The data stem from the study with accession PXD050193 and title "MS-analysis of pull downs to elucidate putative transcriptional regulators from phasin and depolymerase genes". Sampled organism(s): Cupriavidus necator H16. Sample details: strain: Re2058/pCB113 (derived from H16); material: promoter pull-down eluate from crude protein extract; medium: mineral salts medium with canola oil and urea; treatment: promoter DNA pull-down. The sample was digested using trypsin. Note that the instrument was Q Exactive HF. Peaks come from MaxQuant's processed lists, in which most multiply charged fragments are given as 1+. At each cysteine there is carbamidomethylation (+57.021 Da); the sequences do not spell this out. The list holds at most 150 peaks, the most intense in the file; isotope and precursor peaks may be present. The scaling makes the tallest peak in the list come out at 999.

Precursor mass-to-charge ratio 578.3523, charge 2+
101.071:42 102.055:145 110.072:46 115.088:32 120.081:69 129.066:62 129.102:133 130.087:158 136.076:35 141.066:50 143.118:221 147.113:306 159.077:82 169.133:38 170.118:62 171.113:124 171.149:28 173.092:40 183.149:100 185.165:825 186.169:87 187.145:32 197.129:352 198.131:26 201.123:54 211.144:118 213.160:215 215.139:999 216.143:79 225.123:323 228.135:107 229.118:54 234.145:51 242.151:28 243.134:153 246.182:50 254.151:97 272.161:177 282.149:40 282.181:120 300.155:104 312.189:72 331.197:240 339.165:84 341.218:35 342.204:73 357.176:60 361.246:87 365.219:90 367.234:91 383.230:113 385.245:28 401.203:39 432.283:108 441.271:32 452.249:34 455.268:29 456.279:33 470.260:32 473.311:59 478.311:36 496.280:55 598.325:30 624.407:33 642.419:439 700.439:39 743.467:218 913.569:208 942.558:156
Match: ELGLTPLATIK (prob. 0.99)
Elemental formula: C53H94N12O16
Theoretical neutral mass: 1154.6911 Da
Mass error: -0.9 ppm
Share of listed intensity explained: 55%
Cleavages seen: 7 of 10
Taxon: Cupriavidus necator
Measured neutral mass: 1154.690 Da
Peaks accounted for: 215.139 is a2+ | 642.419 is y6+ | 225.123 is b2-H2O+ | 147.113 is y1+ | 143.118 is int LG-CO | 743.467 is y7+ | 913.569 is y9+ | 272.161 is a3+ | 130.087 is y1-NH3+ | 243.134 is b2+ | 102.055 is a1+ | 129.102 is y1-H2O+ | 171.113 is int LG | 282.181 is int PLA | 211.144 is int PL | 383.230 is int TPLA | 432.283 is y4+ | 300.155 is b3+ | 183.149 is int PL-CO | 361.246 is y3+ | 216.143 is a2+ M+1 | 312.189 is int LTP | 496.280 is b5-H2O+ | 173.092 is int AT | 624.407 is y6-H2O+ | 385.245 is int LGLT